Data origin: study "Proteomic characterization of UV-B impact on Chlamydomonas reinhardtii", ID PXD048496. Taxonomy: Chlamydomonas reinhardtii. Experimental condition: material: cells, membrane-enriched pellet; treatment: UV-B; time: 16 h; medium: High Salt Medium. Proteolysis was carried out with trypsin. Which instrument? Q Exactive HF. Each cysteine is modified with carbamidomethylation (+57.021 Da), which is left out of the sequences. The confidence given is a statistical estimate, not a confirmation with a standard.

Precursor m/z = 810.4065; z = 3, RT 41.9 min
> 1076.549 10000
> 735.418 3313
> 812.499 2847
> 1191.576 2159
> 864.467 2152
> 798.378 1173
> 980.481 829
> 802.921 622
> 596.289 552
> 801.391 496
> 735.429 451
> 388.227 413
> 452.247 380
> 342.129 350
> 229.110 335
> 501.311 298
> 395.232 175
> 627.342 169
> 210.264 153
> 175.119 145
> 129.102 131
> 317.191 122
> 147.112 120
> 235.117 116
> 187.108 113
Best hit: LGGGGQQAEILDVDPDEPHIAAAR (0.90)
PTMs: none
Monoisotopic mass: 2428.1983 Da
Mass error: -0.2 ppm
Cleavages seen: 10 of 23
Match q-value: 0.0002
Source protein: Amine oxidase domain-containing protein (CHLRE_13g587500v5, A0A2K3D0T7)
Position in protein: 555-578
Taxon: Chlamydomonas reinhardtii
Precursor neutral mass: 2428.198 Da
Stretches of unproven order: L1-Q6, Q7-E9, I10-V13, P15-D16, P18-H19
Peak annotations: [(175.12, "y1"), (235.12, "int. PH"), (317.19, "y3"), (342.13, "int. PDE"), (388.23, "y4"), (501.31, "y5"), (596.29, "y11(2+)"), (735.43, "y7"), (798.38, "b9"), (864.47, "y8"), (980.48, "y18(2+)"), (1076.55, "y10"), (1191.58, "y11")]